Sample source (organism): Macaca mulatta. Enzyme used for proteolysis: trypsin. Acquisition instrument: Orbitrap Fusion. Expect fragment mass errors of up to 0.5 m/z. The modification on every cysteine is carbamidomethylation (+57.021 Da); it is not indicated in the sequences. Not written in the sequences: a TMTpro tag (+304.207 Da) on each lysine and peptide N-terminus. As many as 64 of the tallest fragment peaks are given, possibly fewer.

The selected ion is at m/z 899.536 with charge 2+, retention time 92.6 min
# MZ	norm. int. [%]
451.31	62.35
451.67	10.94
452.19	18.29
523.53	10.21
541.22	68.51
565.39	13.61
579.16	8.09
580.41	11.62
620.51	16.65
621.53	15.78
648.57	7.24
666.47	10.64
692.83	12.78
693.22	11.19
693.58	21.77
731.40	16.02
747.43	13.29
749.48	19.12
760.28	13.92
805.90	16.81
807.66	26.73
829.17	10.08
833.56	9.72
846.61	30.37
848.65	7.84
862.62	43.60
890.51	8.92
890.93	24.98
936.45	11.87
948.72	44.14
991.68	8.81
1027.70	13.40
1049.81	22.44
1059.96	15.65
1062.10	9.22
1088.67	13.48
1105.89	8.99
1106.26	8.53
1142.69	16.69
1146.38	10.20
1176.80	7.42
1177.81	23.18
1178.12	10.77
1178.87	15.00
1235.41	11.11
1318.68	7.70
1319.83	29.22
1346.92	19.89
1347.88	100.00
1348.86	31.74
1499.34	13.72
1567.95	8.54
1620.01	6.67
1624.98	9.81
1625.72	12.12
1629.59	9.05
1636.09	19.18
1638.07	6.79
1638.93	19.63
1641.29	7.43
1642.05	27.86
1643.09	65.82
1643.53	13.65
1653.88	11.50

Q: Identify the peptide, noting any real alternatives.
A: FQLNELQGLK [confident, 99%]

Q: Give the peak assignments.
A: [(1347.88, "b9"), (451.31, "y1"), (862.62, "y5"), (1348.86, "b9 isotope"), (807.66, "b4"), (890.93, "parent-H2O 2+"), (1177.81, "b7"), (1049.81, "b6"), (693.58, "b3"), (1346.92, "y9"), (749.48, "y4"), (1088.67, "y7-NH3"), (936.45, "b5"), (580.41, "b2"), (1105.89, "y7"), (991.68, "y6")]

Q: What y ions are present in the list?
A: y1, y4, y5, y6, y7 and y9.

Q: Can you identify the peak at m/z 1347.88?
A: That's b9 at m/z 1347.88, in other words the first 9 residues (FQLNELQGL), charge 1+.

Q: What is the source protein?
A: Lactotransferrin (LTF, F7BYZ5), residues 123 to 132; it is shared, with other genes numbering 1.